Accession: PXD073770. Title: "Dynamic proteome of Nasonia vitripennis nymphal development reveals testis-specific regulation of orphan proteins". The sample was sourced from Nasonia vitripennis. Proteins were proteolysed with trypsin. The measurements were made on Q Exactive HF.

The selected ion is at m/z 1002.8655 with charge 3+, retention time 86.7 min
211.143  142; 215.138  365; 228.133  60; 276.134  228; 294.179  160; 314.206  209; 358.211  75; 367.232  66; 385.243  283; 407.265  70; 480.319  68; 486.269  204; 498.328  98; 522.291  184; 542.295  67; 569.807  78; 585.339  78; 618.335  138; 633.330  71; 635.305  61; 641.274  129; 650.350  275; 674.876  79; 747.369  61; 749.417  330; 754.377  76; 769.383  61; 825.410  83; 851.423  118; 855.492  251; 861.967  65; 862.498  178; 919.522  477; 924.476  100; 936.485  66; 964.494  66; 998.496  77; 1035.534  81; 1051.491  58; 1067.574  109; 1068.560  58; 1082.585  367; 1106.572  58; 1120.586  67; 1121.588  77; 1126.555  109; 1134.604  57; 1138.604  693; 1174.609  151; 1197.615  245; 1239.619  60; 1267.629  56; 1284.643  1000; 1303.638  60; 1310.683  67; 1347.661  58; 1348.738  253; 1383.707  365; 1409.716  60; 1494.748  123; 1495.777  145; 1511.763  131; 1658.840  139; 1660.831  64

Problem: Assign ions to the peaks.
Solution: 211.14: internal PI, 215.14: b2, 228.13: internal IN, 276.13: internal FQ, 294.18: y2, 314.21: b3, 358.21: internal PIF, 367.23: b4-H2O, 385.24: b4, 407.27: y3, 480.32: b5-H2O, 486.27: internal PIFQ, 498.33: b5, 522.29: y4, 569.81: b11(2+), 585.34: internal PIFQV, 618.34: b12(2+), 633.33: y5-NH3, 650.35: y5, 674.88: b13(2+), 749.42: y6, 855.49: b8, 861.97: b16(2+), 862.50: y7, 919.52: y8, 1035.53: b19-H2O(2+), 1067.57: b10, 1082.59: y9, 1120.59: b11-H2O, 1121.59: b11-NH3, 1138.60: b11, 1197.62: y10, 1267.63: y11-NH3, 1284.64: y11, 1348.74: b13, 1383.71: y12, 1494.75: y13-NH3, 1511.76: y13, 1658.84: y14

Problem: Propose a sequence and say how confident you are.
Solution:
  TIVAINKDPDAPIFQVSDYGLVQDLFK (almost certain)

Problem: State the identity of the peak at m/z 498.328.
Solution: The identity of the m/z 498.328 peak is b5: the first 5 residues (TIVAI), charge 1+.

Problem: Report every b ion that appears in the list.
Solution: b2, b3, b4, b5, b8, b10, b11, b12, b13 and b16.